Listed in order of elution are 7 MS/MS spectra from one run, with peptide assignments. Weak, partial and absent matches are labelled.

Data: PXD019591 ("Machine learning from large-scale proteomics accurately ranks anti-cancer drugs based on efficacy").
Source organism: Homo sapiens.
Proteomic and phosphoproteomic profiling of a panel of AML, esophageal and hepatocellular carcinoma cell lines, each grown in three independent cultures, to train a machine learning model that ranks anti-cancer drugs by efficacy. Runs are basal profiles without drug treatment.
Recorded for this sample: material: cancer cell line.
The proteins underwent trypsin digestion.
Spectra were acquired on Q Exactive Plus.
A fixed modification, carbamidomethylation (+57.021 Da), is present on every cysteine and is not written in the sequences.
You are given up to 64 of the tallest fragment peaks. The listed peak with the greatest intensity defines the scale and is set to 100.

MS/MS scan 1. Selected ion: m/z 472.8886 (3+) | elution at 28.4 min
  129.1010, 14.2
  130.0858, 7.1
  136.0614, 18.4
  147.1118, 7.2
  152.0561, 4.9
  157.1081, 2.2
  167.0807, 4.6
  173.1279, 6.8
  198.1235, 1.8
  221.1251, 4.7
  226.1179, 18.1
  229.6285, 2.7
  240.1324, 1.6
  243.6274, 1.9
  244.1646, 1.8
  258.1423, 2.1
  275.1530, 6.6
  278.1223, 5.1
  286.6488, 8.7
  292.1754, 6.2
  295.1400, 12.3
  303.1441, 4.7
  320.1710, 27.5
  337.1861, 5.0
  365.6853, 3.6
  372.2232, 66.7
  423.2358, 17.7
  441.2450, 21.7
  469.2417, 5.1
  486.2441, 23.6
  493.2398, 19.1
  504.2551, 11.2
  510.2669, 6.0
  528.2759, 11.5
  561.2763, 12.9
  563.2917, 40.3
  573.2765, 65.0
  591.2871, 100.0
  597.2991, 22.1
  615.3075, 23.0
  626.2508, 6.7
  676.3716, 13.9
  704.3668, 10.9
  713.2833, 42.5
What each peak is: 147.1118 y1 +K, 372.2232 y3 +PQ, 626.2508 y5 +SS[+79.9663], 713.2833 y6 +S, 320.1710 b2 +RY, 504.2551 b4 +PS, 591.2871 b5 +S, 704.3668 b6 +I, 129.1010 y1-H2O, 130.0858 y1-NH3, 258.1423 y2-NH3, 441.2450 y4-H3PO4, 221.1251 y4-H3PO4 2+, 528.2759 y5-H3PO4, 615.3075 y6-H3PO4, 303.1441 b2-NH3, 486.2441 b4-H2O, 243.6274 b4-H2O 2+, 573.2765 b5-H2O, 292.1754 a2, 563.2917 a5, 676.3716 a6, 198.1235 internal-PQ-CO, 226.1179 internal-PQ
What it could be: {"RYPSSISSS[+79.9663]PQK": "95%"}
Elemental formula: C57H94N17O23P

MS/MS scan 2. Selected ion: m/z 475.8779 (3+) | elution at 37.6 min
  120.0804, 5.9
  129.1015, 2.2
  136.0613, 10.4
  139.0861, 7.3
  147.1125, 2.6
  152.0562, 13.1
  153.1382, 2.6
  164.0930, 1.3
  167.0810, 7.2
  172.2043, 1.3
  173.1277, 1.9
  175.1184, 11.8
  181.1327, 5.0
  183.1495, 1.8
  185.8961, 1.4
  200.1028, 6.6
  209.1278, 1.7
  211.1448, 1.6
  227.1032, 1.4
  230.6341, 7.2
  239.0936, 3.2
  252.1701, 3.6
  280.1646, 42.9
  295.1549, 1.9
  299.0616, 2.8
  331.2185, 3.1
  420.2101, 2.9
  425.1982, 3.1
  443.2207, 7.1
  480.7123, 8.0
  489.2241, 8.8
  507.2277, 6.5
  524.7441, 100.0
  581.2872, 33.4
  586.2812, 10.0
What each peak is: 175.1184 y1 +R, 331.2185 y2 +R, 230.6341 y3 2+ +E, 295.1549 y4 2+ +E, 425.1982 y6 2+ +ME, 489.2241 y7 2+ +Q, 524.7441 y8 2+ +A, 581.2872 y9 2+ +L, 420.2101 y10 3+ +P, 480.7123 y7-NH3 2+, 167.0810 b2-H3PO4, 280.1646 b3-H3PO4, 443.2207 precursor-H3PO4 3+, 183.1495 internal-PL-CO, 200.1028 internal-AQ, 211.1448 internal-PL
What it could be: {"S[+79.9663]PLAQMEEERR": "99%"}
Elemental formula: C54H93N18O23PS

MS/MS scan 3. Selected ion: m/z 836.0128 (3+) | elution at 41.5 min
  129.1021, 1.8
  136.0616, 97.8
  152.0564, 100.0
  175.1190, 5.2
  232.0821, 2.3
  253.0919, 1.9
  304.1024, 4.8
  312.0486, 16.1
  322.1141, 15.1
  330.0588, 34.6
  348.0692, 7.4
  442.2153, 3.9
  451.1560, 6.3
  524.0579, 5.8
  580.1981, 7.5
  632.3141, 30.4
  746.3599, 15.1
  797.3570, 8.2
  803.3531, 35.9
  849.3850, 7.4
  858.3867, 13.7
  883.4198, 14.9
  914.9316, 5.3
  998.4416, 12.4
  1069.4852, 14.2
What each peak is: 175.1190 y1 +R, 632.3141 y5, 746.3599 y6 +N, 883.4198 y7 +H, 442.2153 y7 2+, 998.4416 y8 +D, 1069.4852 y9 +A, 858.3867 y16 2+, 914.9316 y17 2+ +L, 849.3850 y16-H2O 2+, 322.1141 b3-H3PO4, 451.1560 b4-H3PO4, 580.1981 b5-H3PO4, 803.3531 precursor-H3PO4 3+, 253.0919 internal-DH
What it could be: {"S[+79.9663]DHEELSGSSTNLADHNPSSWR": "90%"}
Elemental formula: C99H149N32O43P

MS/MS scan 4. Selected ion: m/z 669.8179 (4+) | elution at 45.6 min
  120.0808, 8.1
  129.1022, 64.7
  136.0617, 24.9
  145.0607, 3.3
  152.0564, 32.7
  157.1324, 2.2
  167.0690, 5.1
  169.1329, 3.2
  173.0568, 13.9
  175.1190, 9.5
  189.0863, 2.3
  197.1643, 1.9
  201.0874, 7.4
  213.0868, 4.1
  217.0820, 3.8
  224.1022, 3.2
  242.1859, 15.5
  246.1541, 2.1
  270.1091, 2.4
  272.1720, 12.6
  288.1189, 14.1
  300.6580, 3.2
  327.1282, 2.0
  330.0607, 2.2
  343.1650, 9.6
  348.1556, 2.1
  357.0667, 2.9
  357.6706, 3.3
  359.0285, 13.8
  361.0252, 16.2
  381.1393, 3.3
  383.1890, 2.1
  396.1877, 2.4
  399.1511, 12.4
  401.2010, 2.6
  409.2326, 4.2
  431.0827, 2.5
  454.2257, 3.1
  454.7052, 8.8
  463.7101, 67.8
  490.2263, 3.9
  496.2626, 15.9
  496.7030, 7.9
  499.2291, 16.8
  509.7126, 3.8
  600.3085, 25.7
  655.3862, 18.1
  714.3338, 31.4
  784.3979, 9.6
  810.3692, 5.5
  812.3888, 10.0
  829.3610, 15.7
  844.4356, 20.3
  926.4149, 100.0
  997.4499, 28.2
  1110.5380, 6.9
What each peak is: 175.1190 y1 +R, 272.1720 y2 +P, 409.2326 y3 +H, 496.2626 y4 +S, 714.3338 y6 +SM, 357.6706 y6 2+, 829.3610 y7 +D, 926.4149 y8 +P, 463.7101 y8 2+, 997.4499 y9 +A, 499.2291 y9 2+, 1110.5380 y10 +L, 242.1859 b2 +LK, 454.7052 y8-H2O 2+, 490.2263 y9-H2O 2+, 189.0863 internal-SE-CO, 201.0874 internal-EA, 213.0868 internal-PD, 217.0820 internal-SE, 270.1091 internal-SEA-H2O, 288.1189 internal-SEA, 401.2010 internal-SEAL, 120.0808 imm. F
What it could be: {"LKPSASFGS[+79.9663]PVQSEALAPDSMSHPR": "55%", "LKPSASFGSPVQS[+79.9663]EALAPDSMSHPR": "15%", "LKPSAS[+79.9663]FGSPVQSEALAPDSMSHPR": "10%", "LKPS[+79.9663]ASFGSPVQSEALAPDSMSHPR": "5%"}

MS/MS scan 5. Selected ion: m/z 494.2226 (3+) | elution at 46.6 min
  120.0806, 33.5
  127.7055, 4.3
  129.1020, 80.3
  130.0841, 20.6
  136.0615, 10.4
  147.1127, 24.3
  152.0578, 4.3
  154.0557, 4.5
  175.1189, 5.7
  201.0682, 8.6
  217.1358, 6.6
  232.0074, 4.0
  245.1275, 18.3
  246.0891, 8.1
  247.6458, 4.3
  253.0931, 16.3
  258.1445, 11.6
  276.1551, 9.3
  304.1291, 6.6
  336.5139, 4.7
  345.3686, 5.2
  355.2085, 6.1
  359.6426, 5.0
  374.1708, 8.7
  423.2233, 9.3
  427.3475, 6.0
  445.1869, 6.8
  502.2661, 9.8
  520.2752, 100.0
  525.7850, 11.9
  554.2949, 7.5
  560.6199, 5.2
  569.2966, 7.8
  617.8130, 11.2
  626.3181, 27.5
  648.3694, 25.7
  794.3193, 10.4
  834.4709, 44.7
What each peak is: 147.1127 y1 +K, 276.1551 y2 +E, 423.2233 y3 +F, 520.2752 y4 +P, 648.3694 y5 +K, 834.4709 y7 +SV, 246.0891 b2 +MN, 129.1020 y1-H2O, 130.0841 y1-NH3, 258.1445 y2-H2O, 502.2661 y4-H2O, 525.7850 y9-H3PO4 2+, 569.2966 y10-H3PO4 2+, 626.3181 y11-H3PO4 2+, 245.1275 internal-PF, 374.1708 internal-PFE, 120.0806 imm. F
What it could be: {"MNSS[+79.9663]FSVKPFEK": "70%", "MNS[+79.9663]SFSVKPFEK": "25%"}

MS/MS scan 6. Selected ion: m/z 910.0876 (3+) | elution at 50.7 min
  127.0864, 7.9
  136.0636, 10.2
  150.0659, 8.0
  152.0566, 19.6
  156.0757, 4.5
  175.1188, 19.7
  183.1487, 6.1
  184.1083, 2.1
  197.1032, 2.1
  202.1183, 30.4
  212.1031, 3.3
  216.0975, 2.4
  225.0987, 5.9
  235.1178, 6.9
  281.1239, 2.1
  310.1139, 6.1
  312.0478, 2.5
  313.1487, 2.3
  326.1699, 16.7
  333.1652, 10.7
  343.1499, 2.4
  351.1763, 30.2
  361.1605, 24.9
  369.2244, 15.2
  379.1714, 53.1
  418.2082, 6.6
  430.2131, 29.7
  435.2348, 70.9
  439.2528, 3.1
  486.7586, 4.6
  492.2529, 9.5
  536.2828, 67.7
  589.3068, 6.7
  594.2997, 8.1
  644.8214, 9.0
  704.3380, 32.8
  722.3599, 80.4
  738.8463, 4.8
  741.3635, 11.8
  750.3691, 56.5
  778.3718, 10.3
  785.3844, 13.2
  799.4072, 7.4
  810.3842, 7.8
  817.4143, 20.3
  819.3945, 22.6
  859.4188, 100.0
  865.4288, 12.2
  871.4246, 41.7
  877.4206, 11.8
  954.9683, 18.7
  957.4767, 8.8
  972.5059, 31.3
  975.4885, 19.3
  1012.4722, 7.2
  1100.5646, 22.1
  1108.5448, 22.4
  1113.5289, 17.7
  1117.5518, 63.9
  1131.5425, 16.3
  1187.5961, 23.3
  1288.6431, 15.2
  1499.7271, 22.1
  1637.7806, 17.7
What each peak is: 175.1188 y1 +R, 435.2348 y3 +PY, 536.2828 y4 +T, 722.3599 y5 +W, 859.4188 y6 +H, 430.2131 y6 2+, 972.5059 y7 +I, 486.7586 y7 2+, 1100.5646 y8 +Q, 1187.5961 y9 +S, 594.2997 y9 2+, 1288.6431 y10 +T, 644.8214 y10 2+, 1499.7271 y12 +PN, 750.3691 y12 2+, 379.1714 b4, 589.3068 b6 +PL, 704.3380 b7 +D, 817.4143 b8 +L, 975.4885 b10 +GT, 418.2082 y3-NH3, 741.3635 y12-H2O 2+, 361.1605 b4-H2O, 799.4072 b8-H2O, 957.4767 b10-H2O, 1131.5425 b12-H3PO4, 954.9683 b19-H3PO4 2+, 127.0864 a2, 351.1763 a4, 877.4206 precursor-H3PO4 3+, 184.1083 internal-PN-CO, 197.1032 internal-SH-CO, 212.1031 internal-PN, 216.0975 internal-NT, 225.0987 internal-SH, 235.1178 internal-HP, 313.1487 internal-PNT, 326.1699 internal-PLD, 439.2528 internal-PLDL
What it could be: {"GPSHPLDLGTSS[+79.9663]PNTSQIHWTPYR": "85%", "GPSHPLDLGTS[+79.9663]SPNTSQIHWTPYR": "15%"}
Elemental formula: C117H175N34O40P

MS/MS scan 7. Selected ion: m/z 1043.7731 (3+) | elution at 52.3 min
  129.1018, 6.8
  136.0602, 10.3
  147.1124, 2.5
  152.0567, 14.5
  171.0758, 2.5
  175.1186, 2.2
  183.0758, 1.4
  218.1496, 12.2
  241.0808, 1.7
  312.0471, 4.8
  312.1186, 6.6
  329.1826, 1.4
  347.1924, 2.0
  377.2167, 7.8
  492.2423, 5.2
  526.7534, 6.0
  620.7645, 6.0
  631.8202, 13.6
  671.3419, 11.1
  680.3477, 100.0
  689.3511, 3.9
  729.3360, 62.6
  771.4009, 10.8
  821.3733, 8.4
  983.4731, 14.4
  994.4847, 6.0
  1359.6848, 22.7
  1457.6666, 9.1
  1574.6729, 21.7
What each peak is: 147.1124 y1 +K, 218.1496 y2 +A, 347.1924 y3 +E, 771.4009 y7, 983.4731 y9 +PD, 492.2423 y9 2+, 1457.6666 y13, 729.3360 y13 2+, 241.0808 b2 +[-17.0265]-QE, 312.1186 b3 +A, 129.1018 y1-H2O, 329.1826 y3-H2O, 526.7534 y10-H3PO4 2+, 631.8202 y12-H3PO4 2+, 1359.6848 y13-H3PO4, 680.3477 y13-H3PO4 2+, 1574.6729 b16-H3PO4
What it could be: {"[-17.0265]-QEASTGQS[+79.9663]PEDHASLAPPLS[+79.9663]PDHSSLEAK": "50%", "[-17.0265]-QEAS[+79.9663]TGQSPEDHASLAPPLS[+79.9663]PDHSSLEAK": "15%", "[-17.0265]-QEASTGQSPEDHAS[+79.9663]LAPPLS[+79.9663]PDHSSLEAK": "15%", "[-17.0265]-QEAST[+79.9663]GQSPEDHASLAPPLS[+79.9663]PDHSSLEAK": "10%"}